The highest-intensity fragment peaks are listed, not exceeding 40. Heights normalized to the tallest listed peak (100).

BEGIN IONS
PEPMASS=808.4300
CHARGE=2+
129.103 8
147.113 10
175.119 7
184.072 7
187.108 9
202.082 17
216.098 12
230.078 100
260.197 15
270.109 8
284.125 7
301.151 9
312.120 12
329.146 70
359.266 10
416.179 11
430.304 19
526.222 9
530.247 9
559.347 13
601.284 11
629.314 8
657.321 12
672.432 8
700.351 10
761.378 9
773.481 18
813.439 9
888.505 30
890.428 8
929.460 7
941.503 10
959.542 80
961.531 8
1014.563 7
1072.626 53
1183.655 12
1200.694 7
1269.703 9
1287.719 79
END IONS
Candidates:
1) NDVSQLADTLEAVLK - 99%
Theoretical neutral mass: 1614.8465 Da; Precursor mass error: -0.6 ppm; Bonds covered: 13 of 14; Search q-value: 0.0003; Source protein: DUF883 domain-containing protein (HWQ14_10285, A0A157L5P2); Protein positions: 19-33; Organism: Enterobacter cloacae
Marked peaks: y1-H2O 129.103; y1 147.113; int VS 187.108; a2 202.082; int SQ 216.098; b2 230.078; y2 260.197; a3 301.151; b3-NH3 312.120; b3 329.146; y3 359.266; b4 416.179; y4 430.304; b5-H2O 526.222; y5 559.347; b6 657.321; y6 672.432; y7 773.481; y8 888.505; y9 959.542; y10 1072.626; y11-NH3 1183.655; y11 1200.694; y12-H2O 1269.703; y12 1287.719

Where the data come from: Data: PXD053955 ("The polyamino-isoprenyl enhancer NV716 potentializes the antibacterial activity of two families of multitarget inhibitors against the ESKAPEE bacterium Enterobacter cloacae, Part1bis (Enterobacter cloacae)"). Biological source: Enterobacter cloacae. Sample conditions: strain: ATCC 23355; material: cell lysate; extract: streptavidin enrichment of click-labelled proteins. Digestion enzyme: trypsin. Spectra were acquired on Q Exactive Plus. Charge deconvolution was applied to those fragments whose charge was readable.